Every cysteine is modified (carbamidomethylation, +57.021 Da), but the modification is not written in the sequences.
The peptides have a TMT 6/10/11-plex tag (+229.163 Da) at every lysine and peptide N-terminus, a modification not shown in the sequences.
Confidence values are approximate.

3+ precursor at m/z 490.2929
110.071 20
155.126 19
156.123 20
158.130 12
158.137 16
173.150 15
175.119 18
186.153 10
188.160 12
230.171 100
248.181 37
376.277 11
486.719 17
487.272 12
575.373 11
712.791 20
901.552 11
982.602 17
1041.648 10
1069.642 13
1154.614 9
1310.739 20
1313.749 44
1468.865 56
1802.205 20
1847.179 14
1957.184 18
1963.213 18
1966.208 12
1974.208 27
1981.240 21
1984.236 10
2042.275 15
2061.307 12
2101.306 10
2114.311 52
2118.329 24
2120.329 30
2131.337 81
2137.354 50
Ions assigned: 175.119 y(1) +R, 982.602 y(8), 487.272 b(3) +AAD, 901.552 b(5) +KG, 1069.642 b(7) +PA, 1041.648 a(7), 1468.865 p, 230.171 cleaved tag
Candidates:
1) AADKGPAAGPR [fairly confident, 90%]
Modified residues: only the fixed ones; Elemental formula: C58[13C]8H111N17[15N]2O18; Cleavages seen: 4 of 10; Taxon: Homo sapiens; Observed mass: 1467.857 Da; Order not shown by the fragments: A1-D3, K4-G5, P6-A7, A8-P10

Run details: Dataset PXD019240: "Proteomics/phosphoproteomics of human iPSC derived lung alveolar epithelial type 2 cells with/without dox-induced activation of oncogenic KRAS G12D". Organism(s): Homo sapiens. Sample details: strain: iPSC line with NKX2-1 GFP and SFTPC tdTomato reporters; material: iPSC-derived alveolar epithelial type 2 cells; genotype: doxycycline-inducible KRAS G12D in AAVS1; extract: whole proteome; tmt mix: doxycycline vs vehicle. The digestion used trypsin. Recorded on Q Exactive HF-X. Note that fragments of known charge are reported as if singly charged.